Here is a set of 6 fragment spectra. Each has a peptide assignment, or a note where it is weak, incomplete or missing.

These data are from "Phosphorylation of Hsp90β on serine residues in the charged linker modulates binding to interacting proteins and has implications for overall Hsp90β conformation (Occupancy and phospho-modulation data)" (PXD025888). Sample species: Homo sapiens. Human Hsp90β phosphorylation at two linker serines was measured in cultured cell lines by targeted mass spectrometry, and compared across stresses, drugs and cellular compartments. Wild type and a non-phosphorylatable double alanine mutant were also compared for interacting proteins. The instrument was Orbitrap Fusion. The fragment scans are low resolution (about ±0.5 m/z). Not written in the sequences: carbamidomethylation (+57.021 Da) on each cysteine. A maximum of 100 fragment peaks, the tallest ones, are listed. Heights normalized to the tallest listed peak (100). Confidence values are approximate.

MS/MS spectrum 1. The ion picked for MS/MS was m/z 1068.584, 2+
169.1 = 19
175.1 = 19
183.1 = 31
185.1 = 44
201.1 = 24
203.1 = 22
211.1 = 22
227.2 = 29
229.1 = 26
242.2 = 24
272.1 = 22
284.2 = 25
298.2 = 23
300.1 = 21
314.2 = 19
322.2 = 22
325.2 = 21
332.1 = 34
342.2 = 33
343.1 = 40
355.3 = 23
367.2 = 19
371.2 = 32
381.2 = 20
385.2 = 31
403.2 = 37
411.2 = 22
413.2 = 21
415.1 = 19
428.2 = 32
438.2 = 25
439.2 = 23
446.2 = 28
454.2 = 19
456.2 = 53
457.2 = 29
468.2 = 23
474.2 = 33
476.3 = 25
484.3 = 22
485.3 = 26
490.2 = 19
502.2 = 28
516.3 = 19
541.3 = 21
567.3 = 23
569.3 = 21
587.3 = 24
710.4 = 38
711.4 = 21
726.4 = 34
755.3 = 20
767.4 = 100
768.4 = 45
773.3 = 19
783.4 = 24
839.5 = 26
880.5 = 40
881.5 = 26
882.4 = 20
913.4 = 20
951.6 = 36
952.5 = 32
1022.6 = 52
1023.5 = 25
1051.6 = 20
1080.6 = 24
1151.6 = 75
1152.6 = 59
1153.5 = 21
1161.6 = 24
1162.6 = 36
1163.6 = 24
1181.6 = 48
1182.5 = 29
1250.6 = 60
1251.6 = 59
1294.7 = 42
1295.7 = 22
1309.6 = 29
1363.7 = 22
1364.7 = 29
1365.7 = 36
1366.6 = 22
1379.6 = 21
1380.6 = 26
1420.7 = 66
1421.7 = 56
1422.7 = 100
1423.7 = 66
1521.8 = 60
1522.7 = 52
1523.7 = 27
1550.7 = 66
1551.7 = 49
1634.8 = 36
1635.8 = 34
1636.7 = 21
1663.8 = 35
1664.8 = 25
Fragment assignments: 175.1 is a2; 185.1 is y1; 203.1 is b2; 272.1 is y2; 332.1 is b3; 367.2 is y3-H2O; 385.2 is y3; 403.2 is b4; 474.2 is a5; 484.3 is y4; 502.2 is b5; 587.3 is a6; 710.4 is y6; 711.4 is y6 isotope; 755.3 is b8-H2O; 767.4 is y7; 768.4 is y7 isotope; 773.3 is b8; 880.5 is y8; 881.5 is y8 isotope; 951.6 is y9; 1022.6 is y10; 1023.5 is y10 isotope; 1151.6 is y11; 1152.6 is y11 isotope; 1250.6 is y12; 1251.6 is y12 isotope; 1363.7 is y13; 1420.7 is y14; 1421.7 is y14 isotope; 1521.8 is y15; 1522.7 is y15 isotope; 1634.8 is y16 or b17-H2O
Leading candidate: AMEAVLTGLVEAALGPEVLSR[+10.0083]
Estimated confidence: very high
Lower-ranked matches: nothing close
Mods: a heavy SILAC label on R21; Share of listed intensity explained: 40%; Source protein: Telomere length regulation protein TEL2 homolog (TELO2, Q9Y4R8); Position in protein: 263-283; Order not shown by the fragments: A1-M2, P16-E17

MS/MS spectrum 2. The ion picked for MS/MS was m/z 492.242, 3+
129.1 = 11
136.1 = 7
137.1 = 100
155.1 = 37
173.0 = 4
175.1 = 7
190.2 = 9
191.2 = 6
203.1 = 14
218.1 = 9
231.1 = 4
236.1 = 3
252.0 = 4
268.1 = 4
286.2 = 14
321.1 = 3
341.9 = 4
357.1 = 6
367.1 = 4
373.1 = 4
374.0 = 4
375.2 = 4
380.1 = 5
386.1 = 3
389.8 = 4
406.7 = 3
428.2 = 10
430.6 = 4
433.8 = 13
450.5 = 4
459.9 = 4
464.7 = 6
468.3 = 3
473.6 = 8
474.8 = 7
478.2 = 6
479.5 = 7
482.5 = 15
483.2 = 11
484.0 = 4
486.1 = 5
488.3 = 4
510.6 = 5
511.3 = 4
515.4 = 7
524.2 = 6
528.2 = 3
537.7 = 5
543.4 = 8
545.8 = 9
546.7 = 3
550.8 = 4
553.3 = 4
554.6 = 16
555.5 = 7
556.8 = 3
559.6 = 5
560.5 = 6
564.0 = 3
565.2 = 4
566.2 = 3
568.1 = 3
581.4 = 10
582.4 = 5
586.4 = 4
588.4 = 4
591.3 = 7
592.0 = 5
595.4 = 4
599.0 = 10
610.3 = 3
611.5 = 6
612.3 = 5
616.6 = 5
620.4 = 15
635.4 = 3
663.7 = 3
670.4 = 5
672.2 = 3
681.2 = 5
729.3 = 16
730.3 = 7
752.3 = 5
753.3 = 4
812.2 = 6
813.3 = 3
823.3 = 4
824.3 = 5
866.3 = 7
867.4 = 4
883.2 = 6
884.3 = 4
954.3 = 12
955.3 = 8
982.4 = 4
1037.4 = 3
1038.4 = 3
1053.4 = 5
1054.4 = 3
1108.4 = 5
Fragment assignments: 137.1 is y1-H2O; 155.1 is y1; 218.1 is b2-H2O; 236.1 is b2; 286.2 is y2; 357.1 is y3; 428.2 is y4; 433.8 is y8 2+; 478.2 is b5-NH3; 524.2 is b10 2+; 543.4 is y5; 545.8 is y11-H2O 2+; 554.6 is y11 2+; 581.4 is a6; 591.3 is b6-H2O; 620.4 is y12 2+; 672.2 is y6; 729.3 is y7; 730.3 is y7 isotope; 866.3 is y8; 867.4 is y8 isotope; 1037.4 is y10; 1108.4 is y11
Leading candidate: K[+8.0142]VMAGNHGEDAAMK[+8.0142]
Estimated confidence: very high
Lower-ranked matches: nothing close
Mods: a heavy SILAC label on K1 and a heavy SILAC label on K14; Share of listed intensity explained: 44%; Source protein: Late secretory pathway protein AVL9 homolog (AVL9, Q8NBF6); Position in protein: 279-292; Order not shown by the fragments: K1-V2, G5-N6

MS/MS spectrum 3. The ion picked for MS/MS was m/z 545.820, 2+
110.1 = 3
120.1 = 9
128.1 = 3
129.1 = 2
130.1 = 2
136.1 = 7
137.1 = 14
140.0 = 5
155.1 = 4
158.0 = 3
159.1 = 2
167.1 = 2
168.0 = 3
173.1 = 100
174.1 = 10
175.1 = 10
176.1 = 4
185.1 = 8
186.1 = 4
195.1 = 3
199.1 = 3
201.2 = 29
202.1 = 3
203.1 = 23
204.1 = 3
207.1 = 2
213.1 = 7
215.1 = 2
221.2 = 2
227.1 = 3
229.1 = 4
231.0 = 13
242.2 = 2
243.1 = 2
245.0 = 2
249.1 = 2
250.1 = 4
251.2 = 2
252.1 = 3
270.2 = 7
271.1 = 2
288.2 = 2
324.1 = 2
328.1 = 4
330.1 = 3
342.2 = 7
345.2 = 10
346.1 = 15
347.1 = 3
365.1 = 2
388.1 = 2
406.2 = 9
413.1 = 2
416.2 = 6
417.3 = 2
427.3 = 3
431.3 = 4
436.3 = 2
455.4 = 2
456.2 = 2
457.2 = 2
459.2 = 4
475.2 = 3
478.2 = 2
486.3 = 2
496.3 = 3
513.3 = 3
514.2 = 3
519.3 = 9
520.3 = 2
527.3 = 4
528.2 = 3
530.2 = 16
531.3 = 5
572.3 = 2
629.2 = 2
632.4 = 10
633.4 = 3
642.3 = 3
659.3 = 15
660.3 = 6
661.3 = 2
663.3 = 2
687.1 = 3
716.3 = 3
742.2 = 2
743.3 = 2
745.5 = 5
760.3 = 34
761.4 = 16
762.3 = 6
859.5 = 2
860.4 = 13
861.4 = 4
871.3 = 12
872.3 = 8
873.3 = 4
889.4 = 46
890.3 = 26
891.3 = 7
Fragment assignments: no assignments
Leading candidate: no peptide assigned

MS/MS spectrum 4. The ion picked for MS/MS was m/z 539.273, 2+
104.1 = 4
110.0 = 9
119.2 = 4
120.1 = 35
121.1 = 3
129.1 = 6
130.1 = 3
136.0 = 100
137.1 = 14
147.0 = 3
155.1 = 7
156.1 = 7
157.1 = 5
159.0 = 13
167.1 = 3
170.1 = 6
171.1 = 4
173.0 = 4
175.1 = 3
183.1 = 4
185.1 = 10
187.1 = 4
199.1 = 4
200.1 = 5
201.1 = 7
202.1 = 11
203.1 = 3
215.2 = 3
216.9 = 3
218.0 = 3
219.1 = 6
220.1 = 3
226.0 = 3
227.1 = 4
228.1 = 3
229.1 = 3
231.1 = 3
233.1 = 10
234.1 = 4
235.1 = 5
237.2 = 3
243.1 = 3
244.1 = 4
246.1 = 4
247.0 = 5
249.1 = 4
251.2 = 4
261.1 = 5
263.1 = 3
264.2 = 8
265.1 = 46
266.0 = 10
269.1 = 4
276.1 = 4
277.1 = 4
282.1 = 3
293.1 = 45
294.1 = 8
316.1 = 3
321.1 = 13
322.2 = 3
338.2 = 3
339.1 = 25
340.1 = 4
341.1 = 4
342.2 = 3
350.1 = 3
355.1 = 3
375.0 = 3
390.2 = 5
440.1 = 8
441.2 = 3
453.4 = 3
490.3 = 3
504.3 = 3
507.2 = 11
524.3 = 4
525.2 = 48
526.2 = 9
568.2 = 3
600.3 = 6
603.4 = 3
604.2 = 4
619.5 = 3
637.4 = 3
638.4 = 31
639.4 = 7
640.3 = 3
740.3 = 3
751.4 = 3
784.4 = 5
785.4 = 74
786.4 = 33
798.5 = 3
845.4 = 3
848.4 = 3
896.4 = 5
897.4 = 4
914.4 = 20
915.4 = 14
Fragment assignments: 120.1 is imm. F; 159.0 is imm. W; 167.1 is y1-H2O; 185.1 is y1; 264.2 is y2-H2O; 265.1 is a2; 282.1 is y2; 293.1 is b2; 321.1 is y3-H2O; 339.1 is y3; 440.1 is b3; 441.2 is b3 isotope; 507.2 is y4-H2O; 525.2 is y4; 526.2 is y4 isotope; 638.4 is y5; 639.4 is y5 isotope; 785.4 is y6; 786.4 is y6 isotope; 896.4 is y7-H2O; 914.4 is y7; 915.4 is y7 isotope
Leading candidate: YEFLWGPR[+10.0083]
Estimated confidence: very high
Lower-ranked matches: nothing close
Mods: a heavy SILAC label on R8; Share of listed intensity explained: 52%; Order not shown by the fragments: none

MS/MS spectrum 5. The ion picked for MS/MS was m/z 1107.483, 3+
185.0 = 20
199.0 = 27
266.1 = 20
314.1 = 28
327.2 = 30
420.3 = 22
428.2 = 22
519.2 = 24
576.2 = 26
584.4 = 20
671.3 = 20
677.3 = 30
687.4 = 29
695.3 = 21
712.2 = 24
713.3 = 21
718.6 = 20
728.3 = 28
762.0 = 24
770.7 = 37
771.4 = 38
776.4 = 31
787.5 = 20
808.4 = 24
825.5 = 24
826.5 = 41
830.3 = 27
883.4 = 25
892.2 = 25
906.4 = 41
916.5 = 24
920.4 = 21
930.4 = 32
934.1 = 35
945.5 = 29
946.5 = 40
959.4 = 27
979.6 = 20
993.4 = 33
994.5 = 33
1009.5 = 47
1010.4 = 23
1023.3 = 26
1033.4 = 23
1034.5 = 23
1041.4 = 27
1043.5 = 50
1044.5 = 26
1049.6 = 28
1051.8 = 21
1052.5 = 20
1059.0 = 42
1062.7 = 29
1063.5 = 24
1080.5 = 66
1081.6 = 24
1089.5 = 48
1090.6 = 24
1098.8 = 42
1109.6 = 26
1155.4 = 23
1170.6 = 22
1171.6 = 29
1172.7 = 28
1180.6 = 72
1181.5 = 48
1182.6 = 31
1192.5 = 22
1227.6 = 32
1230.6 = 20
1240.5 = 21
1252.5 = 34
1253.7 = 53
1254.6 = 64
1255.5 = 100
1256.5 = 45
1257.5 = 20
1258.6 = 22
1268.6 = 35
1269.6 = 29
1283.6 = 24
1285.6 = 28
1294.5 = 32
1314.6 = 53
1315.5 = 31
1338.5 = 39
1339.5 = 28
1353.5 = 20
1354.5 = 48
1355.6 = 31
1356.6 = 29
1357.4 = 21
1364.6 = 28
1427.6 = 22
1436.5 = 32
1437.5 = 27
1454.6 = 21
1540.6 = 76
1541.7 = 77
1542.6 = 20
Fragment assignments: 199.0 is b2-NH3; 266.1 is y2-NH3; 420.3 is y3; 519.2 is y4; 671.3 is b7-H3PO4; 677.3 is b12 2+; 776.4 is b14 2+; 808.4 is b8-H3PO4; 906.4 is y8; 934.1 is y17 2+; 993.4 is y9; 1080.5 is y10; 1081.6 is y10 isotope; 1155.4 is b21-H2O 2+; 1227.6 is y11; 1255.5 is b12-H3PO4; 1256.5 is b12-H3PO4 isotope; 1314.6 is y12; 1315.5 is y12 isotope; 1353.5 is b12; 1436.5 is b13-H2O; 1454.6 is b13; 1540.6 is y14; 1541.7 is y14 isotope
Leading candidate: TNSDS[+79.9663]ALHQSTMTPTQPESFSSGSQDVHQK[+8.0142]
Estimated confidence: very low
Lower-ranked matches: TNSDSALHQST[+79.9663]MTPTQPESFSSGSQDVHQK[+8.0142] [very low]; TNSDSALHQS[+79.9663]TMTPTQPESFSSGSQDVHQK[+8.0142] [very low]; TNS[+79.9663]DSALHQSTMTPTQPESFSSGSQDVHQK[+8.0142] [very low]
Same sequence; the site is what is uncertain.

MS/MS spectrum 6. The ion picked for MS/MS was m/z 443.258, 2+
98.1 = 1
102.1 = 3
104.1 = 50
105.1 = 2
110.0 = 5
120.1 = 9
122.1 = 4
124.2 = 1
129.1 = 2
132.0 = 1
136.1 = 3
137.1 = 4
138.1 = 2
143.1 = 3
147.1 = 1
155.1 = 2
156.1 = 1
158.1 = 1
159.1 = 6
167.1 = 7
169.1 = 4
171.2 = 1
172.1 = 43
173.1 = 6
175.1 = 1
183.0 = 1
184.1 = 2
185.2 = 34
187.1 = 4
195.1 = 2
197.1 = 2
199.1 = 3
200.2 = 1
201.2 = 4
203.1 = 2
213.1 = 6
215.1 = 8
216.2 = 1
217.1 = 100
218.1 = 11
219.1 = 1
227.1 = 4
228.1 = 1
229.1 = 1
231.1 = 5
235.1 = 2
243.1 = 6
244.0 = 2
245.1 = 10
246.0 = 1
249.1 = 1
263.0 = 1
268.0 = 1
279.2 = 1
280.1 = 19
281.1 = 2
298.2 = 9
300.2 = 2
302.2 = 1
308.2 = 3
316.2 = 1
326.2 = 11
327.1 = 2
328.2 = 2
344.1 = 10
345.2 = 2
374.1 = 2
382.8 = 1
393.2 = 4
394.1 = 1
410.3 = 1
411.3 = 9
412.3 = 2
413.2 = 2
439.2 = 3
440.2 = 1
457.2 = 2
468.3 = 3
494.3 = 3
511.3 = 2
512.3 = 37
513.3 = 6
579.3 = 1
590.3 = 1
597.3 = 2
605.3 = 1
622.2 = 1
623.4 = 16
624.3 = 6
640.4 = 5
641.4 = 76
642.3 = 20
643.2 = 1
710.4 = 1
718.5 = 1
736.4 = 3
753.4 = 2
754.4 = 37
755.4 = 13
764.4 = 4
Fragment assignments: 167.1 is y1-H2O; 185.2 is y1; 217.1 is a2; 227.1 is b2-H2O; 245.1 is b2; 280.1 is y2-H2O; 298.2 is y2; 374.1 is b3; 411.3 is y3; 412.3 is y3 isotope; 494.3 is y4-H2O; 512.3 is y4; 513.3 is y4 isotope; 623.4 is y5-H2O; 641.4 is y5; 642.3 is y5 isotope; 736.4 is y6-H2O; 754.4 is y6; 755.4 is y6 isotope
Leading candidate: MLETILR[+10.0083]
Estimated confidence: very high
Lower-ranked matches: nothing close
Mods: a heavy SILAC label on R7; Share of listed intensity explained: 56%; Source protein: CCR4-NOT transcription complex subunit 3 (CNOT3, O75175); Position in protein: 182-188; Order not shown by the fragments: none